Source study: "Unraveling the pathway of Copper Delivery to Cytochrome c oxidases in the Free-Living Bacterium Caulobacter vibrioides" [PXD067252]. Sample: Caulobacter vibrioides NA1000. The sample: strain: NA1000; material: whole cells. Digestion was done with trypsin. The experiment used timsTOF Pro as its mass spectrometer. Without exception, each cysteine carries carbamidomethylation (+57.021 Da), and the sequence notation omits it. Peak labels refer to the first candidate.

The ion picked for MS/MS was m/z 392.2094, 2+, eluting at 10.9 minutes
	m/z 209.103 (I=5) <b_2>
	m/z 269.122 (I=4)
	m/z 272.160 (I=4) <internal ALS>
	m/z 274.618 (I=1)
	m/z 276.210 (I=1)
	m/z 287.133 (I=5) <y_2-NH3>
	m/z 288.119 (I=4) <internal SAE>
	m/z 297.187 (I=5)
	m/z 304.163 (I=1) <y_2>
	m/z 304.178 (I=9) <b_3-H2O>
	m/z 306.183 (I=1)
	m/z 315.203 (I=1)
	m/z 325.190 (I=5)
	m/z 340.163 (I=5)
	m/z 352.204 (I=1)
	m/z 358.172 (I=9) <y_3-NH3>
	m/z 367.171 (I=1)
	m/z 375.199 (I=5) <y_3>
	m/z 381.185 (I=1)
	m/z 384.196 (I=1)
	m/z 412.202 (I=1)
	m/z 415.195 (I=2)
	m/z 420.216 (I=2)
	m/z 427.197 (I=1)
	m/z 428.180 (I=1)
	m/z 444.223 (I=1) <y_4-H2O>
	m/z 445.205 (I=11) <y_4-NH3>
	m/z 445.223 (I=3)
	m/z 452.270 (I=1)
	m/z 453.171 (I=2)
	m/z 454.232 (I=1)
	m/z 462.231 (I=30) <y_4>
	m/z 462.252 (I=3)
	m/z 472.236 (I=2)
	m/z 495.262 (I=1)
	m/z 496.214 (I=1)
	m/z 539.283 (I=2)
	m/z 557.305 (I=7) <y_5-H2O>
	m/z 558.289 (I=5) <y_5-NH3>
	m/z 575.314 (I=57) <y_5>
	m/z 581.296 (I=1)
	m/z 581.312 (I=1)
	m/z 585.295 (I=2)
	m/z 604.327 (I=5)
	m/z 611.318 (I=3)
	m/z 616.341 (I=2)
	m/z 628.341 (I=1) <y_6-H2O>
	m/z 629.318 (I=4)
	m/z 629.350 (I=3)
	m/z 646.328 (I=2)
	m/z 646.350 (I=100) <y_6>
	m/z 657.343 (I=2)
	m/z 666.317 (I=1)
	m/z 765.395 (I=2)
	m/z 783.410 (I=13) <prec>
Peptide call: HALSAER - confident, 99%
Precursor error: +1.0 ppm
Backbone bonds with an ion: 5 of 6
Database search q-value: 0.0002
From protein: Nitropropane dioxygenase/trans-enoyl-CoA reductase family (CCNA_03085, A0A0H3CC85)
Residues: 129-135